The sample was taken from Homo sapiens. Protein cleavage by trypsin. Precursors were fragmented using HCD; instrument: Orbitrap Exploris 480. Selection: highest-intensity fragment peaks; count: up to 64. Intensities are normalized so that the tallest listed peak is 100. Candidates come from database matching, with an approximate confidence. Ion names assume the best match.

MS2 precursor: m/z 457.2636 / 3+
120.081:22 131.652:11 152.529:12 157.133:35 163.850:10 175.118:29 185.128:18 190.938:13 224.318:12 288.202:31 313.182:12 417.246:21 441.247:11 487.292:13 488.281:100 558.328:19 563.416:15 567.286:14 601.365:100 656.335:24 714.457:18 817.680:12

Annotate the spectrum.
157.133 -> a2, 175.118 -> y1, 185.128 -> b2, 288.202 -> y2, 313.182 -> b3, 417.246 -> y3, 441.247 -> b5, 488.281 -> y4, 601.365 -> y5, 656.335 -> b7, 714.457 -> y6

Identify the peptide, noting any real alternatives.
ALQGASQIIAEIR
Match probability: 99%

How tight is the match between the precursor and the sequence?
Calculated m/z: 457.2648; error: -2.6 ppm.